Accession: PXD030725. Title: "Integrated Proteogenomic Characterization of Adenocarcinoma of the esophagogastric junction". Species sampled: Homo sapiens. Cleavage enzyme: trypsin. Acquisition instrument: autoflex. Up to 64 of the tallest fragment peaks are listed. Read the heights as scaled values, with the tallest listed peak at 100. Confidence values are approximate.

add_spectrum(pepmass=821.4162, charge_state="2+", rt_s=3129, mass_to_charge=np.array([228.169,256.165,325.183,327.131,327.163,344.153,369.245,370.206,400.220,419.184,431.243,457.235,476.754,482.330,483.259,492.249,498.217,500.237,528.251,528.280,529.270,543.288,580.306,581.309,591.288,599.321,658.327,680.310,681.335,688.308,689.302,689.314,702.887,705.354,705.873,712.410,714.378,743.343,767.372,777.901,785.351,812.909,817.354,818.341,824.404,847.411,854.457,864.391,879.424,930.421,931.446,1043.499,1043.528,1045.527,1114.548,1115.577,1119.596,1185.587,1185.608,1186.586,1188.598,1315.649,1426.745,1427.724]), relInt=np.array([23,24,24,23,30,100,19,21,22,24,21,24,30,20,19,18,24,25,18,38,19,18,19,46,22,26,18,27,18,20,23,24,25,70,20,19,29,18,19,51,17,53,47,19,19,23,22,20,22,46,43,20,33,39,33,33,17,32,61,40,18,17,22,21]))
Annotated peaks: {"688.308": "y6", "817.354": "y7", "930.421": "y8", "1043.528": "y9", "1114.548": "y10", "1185.587": "y11", "1426.745": "y13", "777.901": "y14^2", "344.153": "b3", "457.235": "b4", "528.280": "b5", "599.321": "b6", "712.410": "b7", "705.354": "y13-NH3^2", "327.131": "b3-NH3", "581.309": "b6-H2O", "1188.598": "b11-H2O", "812.909": "precursor-NH3^2", "256.165": "int IAA", "370.206": "int QQI", "1186.586": "y11 isotope"}
ID: SQQIAALIEDHMTGK (confidence 99%)
PTMs: none | Chemical formula: C69H116N20O24S | Calculated mass: 1640.8192 Da | Precursor error: -0.8 ppm | Matched intensity: 44% | Backbone bonds with an ion: 9 of 14 | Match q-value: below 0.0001 | Protein: Ankyrin repeat and SAM domain-containing protein 1A (ANKS1A, Q92625) | Residues: 295-309 | Organism: Homo sapiens | Order not fixed by the main ion series: D10-K15